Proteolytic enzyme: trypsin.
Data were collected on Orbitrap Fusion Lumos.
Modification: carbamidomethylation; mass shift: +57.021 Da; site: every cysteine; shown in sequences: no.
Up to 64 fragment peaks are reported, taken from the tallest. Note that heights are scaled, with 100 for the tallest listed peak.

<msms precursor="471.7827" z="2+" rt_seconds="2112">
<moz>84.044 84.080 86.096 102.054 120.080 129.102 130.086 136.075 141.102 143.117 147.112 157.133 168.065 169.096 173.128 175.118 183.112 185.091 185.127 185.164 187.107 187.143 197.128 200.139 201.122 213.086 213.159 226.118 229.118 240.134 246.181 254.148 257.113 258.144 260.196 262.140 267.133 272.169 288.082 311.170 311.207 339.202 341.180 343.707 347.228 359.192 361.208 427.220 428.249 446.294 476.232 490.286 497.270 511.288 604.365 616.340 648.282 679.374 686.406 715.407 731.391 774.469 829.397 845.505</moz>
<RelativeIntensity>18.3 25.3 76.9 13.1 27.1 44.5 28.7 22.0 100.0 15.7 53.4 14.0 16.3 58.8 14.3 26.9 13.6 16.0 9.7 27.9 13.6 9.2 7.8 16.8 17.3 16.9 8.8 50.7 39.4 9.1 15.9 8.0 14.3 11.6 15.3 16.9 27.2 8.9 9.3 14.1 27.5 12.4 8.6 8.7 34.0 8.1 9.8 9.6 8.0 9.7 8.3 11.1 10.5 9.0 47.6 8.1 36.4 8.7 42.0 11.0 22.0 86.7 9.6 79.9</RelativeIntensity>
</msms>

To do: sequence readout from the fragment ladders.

The uncharged mass of the precursor at m/z 471.7827 (2+) is 941.551 Da.

Start at 19.018 (water plus a proton) and follow the y series from the C-terminus:
y1 147.112: +128.094 = K
y2 246.181: +99.069 = V
y3 347.228: +101.047 = T
y4 446.294: +99.066 = V
y6 604.365: +158.071 = possibly A + S, or G + T
y8 774.469: +170.104 = possibly A + V, or G + L/I
y9 845.505: +71.036 = A
Last y ion to whole peptide (MH+): 97.05 = P

b ladder, starting at 1.007 for a proton, read from the N-terminus:
b2 169.096: +168.089 = possibly A + P
b3 226.118: +57.022 = G
b4 339.202: +113.084 = L/I
b6 497.270: +158.068 = possibly A + S, or G + T

Putting the steps together: PAGL{158.068}VTVK. This is not a full sequence. L = Leu or Ile.

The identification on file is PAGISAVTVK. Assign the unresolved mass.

SA accounts for the 158.068 gap (calc. 158.069).
Whole peptide: calculated 941.555 Da, measured 941.551.

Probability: 0.99
Matched peaks: immonium K-NH3 at 84.08 | immonium L/I at 86.10 | y1-H2O at 129.10 | y1-NH3 at 130.09 | a2 at 141.10 | y1 at 147.11 | b2 at 169.10 | internal-IS-CO at 173.13 | internal-IS-H2O at 183.11 | internal-IS at 201.12 | b3 at 226.12 | internal-GIS-H2O at 240.13 | y2 at 246.18 | internal-GIS at 258.14 | a4 at 311.21 | b4 at 339.20 | y3 at 347.23 | internal-SAVT at 359.19 | y4 at 446.29 | b6 at 497.27 | y6 at 604.37 | b8-H2O at 679.37 | y8 at 774.47 | y9 at 845.51